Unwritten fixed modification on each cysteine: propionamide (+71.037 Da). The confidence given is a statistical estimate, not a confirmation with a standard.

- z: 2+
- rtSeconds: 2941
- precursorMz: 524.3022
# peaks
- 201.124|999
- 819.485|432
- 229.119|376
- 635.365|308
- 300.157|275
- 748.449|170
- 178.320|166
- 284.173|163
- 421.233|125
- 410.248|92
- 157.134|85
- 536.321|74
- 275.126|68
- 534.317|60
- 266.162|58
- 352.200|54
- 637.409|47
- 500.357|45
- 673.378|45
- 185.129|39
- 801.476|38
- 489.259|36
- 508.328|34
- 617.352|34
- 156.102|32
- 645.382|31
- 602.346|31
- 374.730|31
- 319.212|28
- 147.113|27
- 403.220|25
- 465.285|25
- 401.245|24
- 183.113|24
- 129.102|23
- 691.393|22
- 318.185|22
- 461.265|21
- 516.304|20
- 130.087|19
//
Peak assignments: 201.124 (a2), 819.485 (y7), 229.119 (b2), 635.365 (y5), 300.157 (b3), 748.449 (y6), 284.173 (y2), 421.233 (y3), 410.248 (y7 2+), 157.134 (int(IA-CO)), 275.126 (int(HH)), 534.317 (y4), 266.162 (y2-H2O), 352.200 (int(TLH)), 185.129 (int(IA)), 801.476 (y7-H2O), 489.259 (int(TLHH)), 617.352 (y5-H2O), 374.730 (y6 2+), 147.113 (y1), 403.220 (y3-H2O), 465.285 (int(ITLH)), 401.245 (y7-H2O 2+), 129.102 (y1-H2O), 318.185 (y5 2+), 516.304 (y4-H2O), 130.087 (y1-NH3)
Possible identities: {"DIAITLHHK": 0.99}
PTMs: none; Precursor mass error: +2.4 ppm; Backbone bonds with an ion: 7 of 8; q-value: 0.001; Precursor neutral mass: 1046.590 Da; Specificity: one end was not made by the enzyme

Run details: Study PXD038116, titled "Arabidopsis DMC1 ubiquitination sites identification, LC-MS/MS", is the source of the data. Experimental condition: organism: Arabidopsis thaliana; material: recombinant DMC1 protein purified from Escherichia coli; treatment: in vitro ubiquitination assay. Proteins were subjected to digestion with trypsin. For these measurements the instrument was Orbitrap Fusion Lumos.